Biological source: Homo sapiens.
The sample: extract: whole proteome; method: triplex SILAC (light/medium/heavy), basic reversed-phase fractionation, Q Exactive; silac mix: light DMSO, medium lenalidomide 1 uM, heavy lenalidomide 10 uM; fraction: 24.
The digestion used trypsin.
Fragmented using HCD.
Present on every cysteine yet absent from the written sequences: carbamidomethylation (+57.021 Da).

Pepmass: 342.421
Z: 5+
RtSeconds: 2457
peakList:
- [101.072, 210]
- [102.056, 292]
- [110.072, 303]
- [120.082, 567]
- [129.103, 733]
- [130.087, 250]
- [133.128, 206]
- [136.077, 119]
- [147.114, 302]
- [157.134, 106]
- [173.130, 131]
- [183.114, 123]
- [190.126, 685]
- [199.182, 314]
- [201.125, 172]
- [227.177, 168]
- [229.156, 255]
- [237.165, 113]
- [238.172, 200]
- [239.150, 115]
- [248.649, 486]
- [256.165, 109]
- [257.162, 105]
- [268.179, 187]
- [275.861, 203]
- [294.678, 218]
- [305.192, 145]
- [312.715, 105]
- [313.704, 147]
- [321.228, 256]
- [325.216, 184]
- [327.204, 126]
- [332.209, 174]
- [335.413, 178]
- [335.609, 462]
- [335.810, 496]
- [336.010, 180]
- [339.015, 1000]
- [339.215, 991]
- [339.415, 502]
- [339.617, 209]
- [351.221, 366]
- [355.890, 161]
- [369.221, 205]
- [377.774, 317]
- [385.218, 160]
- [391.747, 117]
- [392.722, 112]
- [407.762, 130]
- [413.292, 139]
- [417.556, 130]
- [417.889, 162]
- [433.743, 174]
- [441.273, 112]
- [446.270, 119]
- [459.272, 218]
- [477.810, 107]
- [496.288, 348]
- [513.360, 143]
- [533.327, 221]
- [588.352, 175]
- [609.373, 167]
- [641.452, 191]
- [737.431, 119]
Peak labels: 339.015 prec-17^5; 339.215 prec-17^5 isotope; 129.103 y1-18; 339.415 prec-17^5 2nd isotope; 248.649 b4-17^2; 496.288 b4-17; 377.774 y6^2; 147.114 y1; 102.056 Imm-E; 321.228 y5^2; 130.087 y1-17; 533.327 y9-17^2; 101.072 Imm-Q; 339.617 prec-17^5 3rd isotope; 369.221 b6-17^2; 275.861 y7^3; 641.452 y5; 268.179 b2-17; 433.743 b7-17^2; 609.373 b5-17; 313.704 b5^2; 305.192 b5-17^2; 513.360 y4; 413.292 y7^2; 737.431 b6-17; 477.810 y8^2; 257.162 b4^2; 312.715 y5-17^2
Top hit: KRLDIQEALKRPIK
Estimated confidence: very strong, 99%
Formula: C76H138N24O20
Intensity explained: 52%
Bond coverage: 8 of 13
Neutral mass: 1707.069 Da
Order taken from the database: K1-D4, R11-I13